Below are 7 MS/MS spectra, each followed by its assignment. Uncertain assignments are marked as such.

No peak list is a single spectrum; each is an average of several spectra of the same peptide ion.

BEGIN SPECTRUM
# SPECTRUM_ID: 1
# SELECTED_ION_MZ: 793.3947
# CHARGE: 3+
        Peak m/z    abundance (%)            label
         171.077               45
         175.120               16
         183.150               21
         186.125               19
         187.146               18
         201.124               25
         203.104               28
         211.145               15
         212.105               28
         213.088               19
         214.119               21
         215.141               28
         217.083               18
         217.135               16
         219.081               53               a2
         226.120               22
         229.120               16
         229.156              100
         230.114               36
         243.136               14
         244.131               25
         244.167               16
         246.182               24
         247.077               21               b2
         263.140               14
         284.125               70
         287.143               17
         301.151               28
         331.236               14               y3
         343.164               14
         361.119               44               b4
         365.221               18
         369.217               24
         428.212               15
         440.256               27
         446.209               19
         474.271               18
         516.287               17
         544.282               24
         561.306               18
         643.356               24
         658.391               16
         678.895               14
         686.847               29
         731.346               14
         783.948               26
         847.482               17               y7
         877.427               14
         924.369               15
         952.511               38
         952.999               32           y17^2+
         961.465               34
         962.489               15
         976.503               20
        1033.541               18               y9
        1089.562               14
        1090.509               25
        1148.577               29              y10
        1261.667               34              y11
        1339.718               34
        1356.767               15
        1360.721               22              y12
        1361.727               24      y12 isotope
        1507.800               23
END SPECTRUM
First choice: DMGGLPDALF[Deamidated]VIDADHEHIAIK
Probability correct: 90%
Other contenders: none
Monoisotopic mass: 2377.1624 Da; Matched intensity: 20%; Protein match: Small ribosomal subunit protein uS2 (rpsB, P0A7V0); Protein positions: 153-174

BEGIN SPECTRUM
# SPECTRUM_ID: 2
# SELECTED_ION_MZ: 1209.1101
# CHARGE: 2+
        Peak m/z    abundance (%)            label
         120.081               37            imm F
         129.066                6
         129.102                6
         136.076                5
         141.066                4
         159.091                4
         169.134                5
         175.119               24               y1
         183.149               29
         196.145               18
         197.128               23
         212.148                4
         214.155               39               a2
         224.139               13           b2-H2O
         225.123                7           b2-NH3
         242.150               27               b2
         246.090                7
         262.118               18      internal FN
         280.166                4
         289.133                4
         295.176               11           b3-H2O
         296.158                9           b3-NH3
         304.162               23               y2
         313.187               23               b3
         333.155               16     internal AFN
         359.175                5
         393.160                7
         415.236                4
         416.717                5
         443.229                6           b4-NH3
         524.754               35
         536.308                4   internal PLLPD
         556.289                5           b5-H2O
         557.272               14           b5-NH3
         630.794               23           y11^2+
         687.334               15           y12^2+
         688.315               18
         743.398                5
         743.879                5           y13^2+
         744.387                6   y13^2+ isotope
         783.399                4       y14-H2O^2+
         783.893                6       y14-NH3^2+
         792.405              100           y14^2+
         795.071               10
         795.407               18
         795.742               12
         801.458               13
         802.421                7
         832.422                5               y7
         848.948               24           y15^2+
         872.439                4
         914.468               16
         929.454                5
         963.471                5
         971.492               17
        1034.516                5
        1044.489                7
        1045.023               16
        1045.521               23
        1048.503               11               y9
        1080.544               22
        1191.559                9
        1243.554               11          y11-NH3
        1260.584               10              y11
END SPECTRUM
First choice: QLAFNM[Oxidation]LPLLPDSEGSVREER
Probability correct: 99%
Other contenders: none
Monoisotopic mass: 2416.2057 Da; Matched intensity: 56%; Protein match: USG-1 protein (usg, P08390); Protein positions: 194-214

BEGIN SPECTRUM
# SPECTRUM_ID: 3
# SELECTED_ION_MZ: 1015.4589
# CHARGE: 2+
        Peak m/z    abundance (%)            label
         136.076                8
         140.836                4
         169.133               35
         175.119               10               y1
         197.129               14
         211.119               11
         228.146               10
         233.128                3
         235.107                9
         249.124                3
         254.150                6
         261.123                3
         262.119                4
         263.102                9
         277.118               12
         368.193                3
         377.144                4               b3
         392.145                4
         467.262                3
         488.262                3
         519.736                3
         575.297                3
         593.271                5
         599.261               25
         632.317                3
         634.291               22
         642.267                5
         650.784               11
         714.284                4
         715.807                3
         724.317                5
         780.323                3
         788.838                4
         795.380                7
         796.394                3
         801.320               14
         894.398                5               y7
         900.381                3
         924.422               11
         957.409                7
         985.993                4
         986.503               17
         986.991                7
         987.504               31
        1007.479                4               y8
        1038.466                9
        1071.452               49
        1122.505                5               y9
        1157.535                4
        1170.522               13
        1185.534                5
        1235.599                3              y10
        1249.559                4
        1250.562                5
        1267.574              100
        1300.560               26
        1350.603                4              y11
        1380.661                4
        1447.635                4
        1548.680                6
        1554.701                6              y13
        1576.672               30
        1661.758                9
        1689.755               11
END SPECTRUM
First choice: GD[Carbamidomethyl]FVGFDIDLGNEMC[Carbamidomethyl]KR
Probability correct: 60%
Other contenders: [Carbamidomethyl]-GDFVGFDIDLGNEMC[Carbamidomethyl]KR 25%
The fragments leave the site open.
Protein match: Lysine/arginine/ornithine-binding periplasmic protein (argT, P09551); Protein positions: 46-62

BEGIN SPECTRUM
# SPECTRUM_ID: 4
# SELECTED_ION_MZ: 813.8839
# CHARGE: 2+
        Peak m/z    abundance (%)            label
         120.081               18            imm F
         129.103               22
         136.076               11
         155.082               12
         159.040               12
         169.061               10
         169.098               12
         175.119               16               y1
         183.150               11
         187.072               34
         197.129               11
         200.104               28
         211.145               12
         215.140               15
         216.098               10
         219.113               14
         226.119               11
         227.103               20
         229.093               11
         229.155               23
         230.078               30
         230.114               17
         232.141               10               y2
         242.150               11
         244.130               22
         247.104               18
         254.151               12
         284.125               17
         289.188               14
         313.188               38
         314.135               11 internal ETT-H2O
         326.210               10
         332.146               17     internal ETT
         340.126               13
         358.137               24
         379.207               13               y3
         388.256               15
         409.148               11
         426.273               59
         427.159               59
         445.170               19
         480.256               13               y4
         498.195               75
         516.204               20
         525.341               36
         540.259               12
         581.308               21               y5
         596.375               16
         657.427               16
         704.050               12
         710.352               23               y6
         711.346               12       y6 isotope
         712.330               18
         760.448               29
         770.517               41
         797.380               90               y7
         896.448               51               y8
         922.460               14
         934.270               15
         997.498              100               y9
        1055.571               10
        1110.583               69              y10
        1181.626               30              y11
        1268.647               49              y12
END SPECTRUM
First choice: D[Carboxy]AQSALTVSETTFGR
Probability correct: 99%
Other contenders: none
Monoisotopic mass: 1625.7533 Da; Matched intensity: 36%; Protein match: Large ribosomal subunit protein uL4 (rplD, P60723); Protein positions: 7-21

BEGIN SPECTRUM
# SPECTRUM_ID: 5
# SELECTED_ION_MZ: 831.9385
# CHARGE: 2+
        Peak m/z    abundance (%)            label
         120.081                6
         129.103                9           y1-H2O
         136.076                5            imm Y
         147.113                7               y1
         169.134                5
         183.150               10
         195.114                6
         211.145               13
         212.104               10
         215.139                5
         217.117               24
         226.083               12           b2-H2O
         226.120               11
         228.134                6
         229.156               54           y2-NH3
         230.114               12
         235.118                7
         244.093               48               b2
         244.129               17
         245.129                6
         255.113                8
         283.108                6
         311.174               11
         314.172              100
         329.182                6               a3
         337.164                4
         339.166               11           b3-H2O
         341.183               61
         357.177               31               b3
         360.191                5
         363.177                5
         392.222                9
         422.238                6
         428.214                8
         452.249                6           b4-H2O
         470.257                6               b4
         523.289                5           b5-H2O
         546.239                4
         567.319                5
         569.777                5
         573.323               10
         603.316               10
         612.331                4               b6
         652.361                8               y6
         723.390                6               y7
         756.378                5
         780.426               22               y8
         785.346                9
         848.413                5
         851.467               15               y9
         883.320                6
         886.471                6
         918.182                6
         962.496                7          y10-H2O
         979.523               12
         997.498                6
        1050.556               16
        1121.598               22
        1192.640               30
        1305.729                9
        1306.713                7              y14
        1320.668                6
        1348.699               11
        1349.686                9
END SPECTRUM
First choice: ENIIAAAQ[Deamidated]AGASGYVVK
Probability correct: 99%
Other contenders: none
Monoisotopic mass: 1661.8625 Da; Matched intensity: 33%; Protein match: Chemotaxis protein CheY (cheY, P0AE67); Protein positions: 93-109

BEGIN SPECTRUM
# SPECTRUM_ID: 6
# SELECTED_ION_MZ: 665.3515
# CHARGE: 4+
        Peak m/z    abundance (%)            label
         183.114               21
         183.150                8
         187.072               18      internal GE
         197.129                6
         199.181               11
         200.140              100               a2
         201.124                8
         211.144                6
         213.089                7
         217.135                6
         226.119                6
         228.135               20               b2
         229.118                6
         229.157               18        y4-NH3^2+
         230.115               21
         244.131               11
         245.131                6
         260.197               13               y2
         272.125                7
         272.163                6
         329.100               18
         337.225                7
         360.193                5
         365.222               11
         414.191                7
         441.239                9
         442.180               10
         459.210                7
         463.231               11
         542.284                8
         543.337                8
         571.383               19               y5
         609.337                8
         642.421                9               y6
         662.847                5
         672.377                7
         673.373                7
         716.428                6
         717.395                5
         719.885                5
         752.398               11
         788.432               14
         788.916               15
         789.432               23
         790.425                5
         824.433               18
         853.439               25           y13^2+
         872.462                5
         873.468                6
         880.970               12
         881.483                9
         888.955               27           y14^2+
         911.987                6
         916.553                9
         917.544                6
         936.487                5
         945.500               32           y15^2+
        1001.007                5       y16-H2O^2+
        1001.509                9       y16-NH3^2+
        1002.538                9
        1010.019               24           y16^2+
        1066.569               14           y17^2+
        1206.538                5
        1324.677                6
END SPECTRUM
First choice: NIGEILELAGC[Glutathione]DRLTIAPTLLK
Probability correct: 90%
Other contenders: none
Monoisotopic mass: 2657.3768 Da; Matched intensity: 43%

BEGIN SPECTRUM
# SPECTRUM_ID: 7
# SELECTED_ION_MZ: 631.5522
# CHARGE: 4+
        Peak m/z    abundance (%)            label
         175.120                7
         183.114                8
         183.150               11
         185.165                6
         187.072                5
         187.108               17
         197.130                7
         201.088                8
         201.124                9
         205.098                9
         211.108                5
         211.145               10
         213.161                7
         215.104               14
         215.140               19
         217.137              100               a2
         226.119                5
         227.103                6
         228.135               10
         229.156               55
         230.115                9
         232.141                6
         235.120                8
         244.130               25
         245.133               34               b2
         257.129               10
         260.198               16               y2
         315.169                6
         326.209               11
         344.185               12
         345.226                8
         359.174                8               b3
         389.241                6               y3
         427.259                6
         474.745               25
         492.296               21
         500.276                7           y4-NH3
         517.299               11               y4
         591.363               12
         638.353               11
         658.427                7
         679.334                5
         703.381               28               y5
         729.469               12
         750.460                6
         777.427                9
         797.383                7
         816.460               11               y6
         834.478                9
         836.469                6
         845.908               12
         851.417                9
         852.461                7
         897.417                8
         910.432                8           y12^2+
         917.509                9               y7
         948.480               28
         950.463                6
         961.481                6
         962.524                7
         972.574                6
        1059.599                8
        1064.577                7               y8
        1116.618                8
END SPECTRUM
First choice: MLNPFTPHIC[Glutathione]FTLWQELK
Probability correct: 99%
Other contenders: none
Monoisotopic mass: 2522.1796 Da; Matched intensity: 31%; Protein match: Leucine--tRNA ligase (leuS, P07813); Protein positions: 760-777

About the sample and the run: The sample was obtained from Escherichia coli. Fragmentation: HCD.